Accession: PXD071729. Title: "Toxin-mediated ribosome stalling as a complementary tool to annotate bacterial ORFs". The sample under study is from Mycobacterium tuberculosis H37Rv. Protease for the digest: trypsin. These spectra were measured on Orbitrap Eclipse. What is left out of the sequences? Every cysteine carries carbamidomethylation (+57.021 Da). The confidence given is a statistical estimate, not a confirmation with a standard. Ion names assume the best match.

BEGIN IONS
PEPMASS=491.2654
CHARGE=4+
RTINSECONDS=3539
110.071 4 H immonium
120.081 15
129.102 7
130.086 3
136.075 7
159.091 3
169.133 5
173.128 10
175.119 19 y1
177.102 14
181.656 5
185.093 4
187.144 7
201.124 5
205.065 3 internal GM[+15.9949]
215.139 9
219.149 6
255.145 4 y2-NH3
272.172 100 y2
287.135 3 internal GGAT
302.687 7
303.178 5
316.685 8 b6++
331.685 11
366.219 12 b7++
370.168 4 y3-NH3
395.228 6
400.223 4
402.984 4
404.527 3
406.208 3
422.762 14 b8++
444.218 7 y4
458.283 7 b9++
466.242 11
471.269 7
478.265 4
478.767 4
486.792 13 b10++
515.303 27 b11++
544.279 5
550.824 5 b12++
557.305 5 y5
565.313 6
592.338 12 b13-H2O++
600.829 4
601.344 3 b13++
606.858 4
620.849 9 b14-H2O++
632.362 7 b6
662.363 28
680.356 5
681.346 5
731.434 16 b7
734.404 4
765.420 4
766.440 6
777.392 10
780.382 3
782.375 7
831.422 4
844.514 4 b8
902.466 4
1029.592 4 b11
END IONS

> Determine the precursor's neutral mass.
Taking the proton mass 1.00728 off the m/z and then multiplying by 4 gives 1961.032 Da.

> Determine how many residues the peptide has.
It has 20 residues.

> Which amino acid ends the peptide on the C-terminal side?
That is arginine (R).

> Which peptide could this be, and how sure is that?
AGHRPIVLAGGATGM[+15.9949]IGDPR
Assignment confidence: 99%

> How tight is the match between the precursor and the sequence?
Using the theoretical m/z of 491.2639, one obtains an error of +3.0 ppm.